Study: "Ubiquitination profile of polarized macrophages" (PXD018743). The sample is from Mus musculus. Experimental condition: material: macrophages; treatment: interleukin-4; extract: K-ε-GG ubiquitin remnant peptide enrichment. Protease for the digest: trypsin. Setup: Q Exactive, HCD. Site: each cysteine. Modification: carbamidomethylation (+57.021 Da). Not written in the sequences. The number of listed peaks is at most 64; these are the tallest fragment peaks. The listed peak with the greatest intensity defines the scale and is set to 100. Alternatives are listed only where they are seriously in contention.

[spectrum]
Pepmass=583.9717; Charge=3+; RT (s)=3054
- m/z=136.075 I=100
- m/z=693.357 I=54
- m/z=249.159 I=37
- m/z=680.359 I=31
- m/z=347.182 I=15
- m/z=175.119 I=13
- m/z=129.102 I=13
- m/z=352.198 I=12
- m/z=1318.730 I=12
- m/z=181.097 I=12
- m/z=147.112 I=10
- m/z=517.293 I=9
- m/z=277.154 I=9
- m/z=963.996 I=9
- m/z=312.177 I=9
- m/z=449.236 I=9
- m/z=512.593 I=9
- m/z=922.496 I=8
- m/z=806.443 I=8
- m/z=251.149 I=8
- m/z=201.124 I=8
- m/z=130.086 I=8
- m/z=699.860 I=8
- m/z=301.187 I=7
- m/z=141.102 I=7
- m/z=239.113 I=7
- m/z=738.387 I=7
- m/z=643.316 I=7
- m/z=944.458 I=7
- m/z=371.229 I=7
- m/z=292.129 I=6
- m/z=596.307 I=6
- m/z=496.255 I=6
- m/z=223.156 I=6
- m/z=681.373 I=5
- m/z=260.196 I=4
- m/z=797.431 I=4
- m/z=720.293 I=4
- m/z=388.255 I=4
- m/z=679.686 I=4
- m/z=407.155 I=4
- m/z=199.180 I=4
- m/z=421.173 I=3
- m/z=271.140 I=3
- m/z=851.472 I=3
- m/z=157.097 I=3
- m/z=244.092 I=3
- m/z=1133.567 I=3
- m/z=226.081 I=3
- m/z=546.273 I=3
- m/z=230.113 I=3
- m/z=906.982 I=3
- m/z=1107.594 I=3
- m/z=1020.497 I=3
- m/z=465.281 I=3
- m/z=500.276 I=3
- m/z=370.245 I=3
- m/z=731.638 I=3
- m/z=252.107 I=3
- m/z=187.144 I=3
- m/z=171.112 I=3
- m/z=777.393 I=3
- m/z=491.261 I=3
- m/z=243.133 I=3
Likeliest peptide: ITHLFNAM[Oxidation]LPFHHR
Certainty: 99%
Competing matches: -
Chemical formula: C81H120N24O18S
Calculated mass: 1748.8933 Da
Share of listed intensity explained: 29%
Bonds covered: 11 of 13
Source protein: N-acetylglucosamine-6-phosphate deacetylase (Amdhd2, Q8JZV7)
Residues: 230-243
Precursor neutral mass: 1748.893 Da
Specificity: one end was not made by the enzyme
Residues the ladder does not order: F5-A7
Identified fragments:
- 175.119: y1
- 312.177: y2
- 449.236: y3
- 596.307: y4
- 693.357: y5
- 347.182: y5²⁺
- 806.443: y6
- 643.316: y10²⁺
- 699.860: y11²⁺
- 512.593: y12³⁺
- 546.273: y13³⁺
- 352.198: b3
- 465.281: b4
- 797.431: b7
- 944.458: b8
- 187.144: a2